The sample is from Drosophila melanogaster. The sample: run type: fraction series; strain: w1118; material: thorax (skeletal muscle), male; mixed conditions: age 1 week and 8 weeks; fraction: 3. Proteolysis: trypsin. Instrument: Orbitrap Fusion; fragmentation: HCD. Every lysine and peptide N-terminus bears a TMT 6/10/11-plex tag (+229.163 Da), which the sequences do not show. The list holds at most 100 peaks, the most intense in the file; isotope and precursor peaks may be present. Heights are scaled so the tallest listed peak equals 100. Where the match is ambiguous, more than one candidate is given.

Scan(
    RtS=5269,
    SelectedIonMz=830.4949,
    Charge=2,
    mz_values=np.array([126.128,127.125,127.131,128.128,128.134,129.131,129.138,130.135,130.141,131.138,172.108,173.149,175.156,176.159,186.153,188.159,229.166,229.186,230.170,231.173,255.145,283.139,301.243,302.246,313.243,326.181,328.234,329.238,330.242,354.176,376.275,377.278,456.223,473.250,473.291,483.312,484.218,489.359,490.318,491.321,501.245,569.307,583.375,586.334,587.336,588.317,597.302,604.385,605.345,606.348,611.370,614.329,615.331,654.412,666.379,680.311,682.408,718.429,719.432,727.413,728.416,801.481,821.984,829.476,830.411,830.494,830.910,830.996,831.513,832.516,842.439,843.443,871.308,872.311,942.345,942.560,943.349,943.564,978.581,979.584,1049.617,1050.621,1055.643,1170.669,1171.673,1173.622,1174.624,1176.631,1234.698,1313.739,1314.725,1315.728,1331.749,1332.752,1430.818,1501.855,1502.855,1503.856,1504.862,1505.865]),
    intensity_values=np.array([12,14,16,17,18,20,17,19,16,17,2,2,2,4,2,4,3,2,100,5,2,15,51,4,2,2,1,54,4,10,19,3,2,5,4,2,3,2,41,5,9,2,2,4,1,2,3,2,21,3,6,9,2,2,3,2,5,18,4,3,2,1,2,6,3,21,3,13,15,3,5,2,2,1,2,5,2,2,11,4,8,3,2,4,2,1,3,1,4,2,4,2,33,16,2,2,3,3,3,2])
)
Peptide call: VPGQAFLIDNK (0.99)
Modifications: only the fixed ones; Elemental formula: C71[13C]8H128N16[15N]2O20; Mass error: -0.5 ppm; Backbone bonds with an ion: 9 of 10; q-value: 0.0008; From protein: Nuclear protein MDM1 (Dmel\CG17816, A8JQV3); Residues: 428-438; Order taken from the database: F6-L7
Labelled peaks: 230.170 -> intact tag, 329.238 -> b1, 301.243 -> a1, 490.318 -> y2, 1331.749 -> y10, 605.345 -> y3, 830.494 -> prec 2+, 129.131 -> tag reporter, 130.135 -> tag reporter, 376.275 -> y1, 128.134 -> tag reporter, 718.429 -> y4, 128.128 -> tag reporter, 131.138 -> tag reporter, 129.138 -> tag reporter, 127.131 -> tag reporter, 130.141 -> tag reporter, 1332.752 -> y10 isotope, 283.139 -> internal PGQ, 127.125 -> tag reporter, 830.996 -> prec 2+ isotope, 126.128 -> tag reporter, 978.581 -> y6, 354.176 -> internal PGQA, 501.245 -> internal PGQAF, 614.329 -> internal PGQAFL, 1049.617 -> y7, 611.370 -> b4, 682.408 -> b5, 942.560 -> b7, 491.321 -> y2 isotope, 231.173 -> intact tag isotope, 1170.669 -> b9, 1314.725 -> y10-NH3, 330.242 -> b1 isotope, 979.584 -> y6 isotope, 302.246 -> a1 isotope, 1234.698 -> y9, 719.432 -> y4 isotope, 473.291 -> y2-NH3, 377.278 -> y1 isotope, 606.348 -> y3 isotope, 1050.621 -> y7 isotope, 666.379 -> y10 2+, 1055.643 -> b8, 583.375 -> a4, 615.331 -> internal PGQAFL isotope, 483.312 -> b3, 1313.739 -> y10-H2O, 1171.673 -> b9 isotope, 943.564 -> b7 isotope, 588.317 -> y3-NH3, 1315.728 -> y10-NH3 isotope, 821.984 -> prec-NH3 2+, 654.412 -> a5, 587.336 -> y3-H2O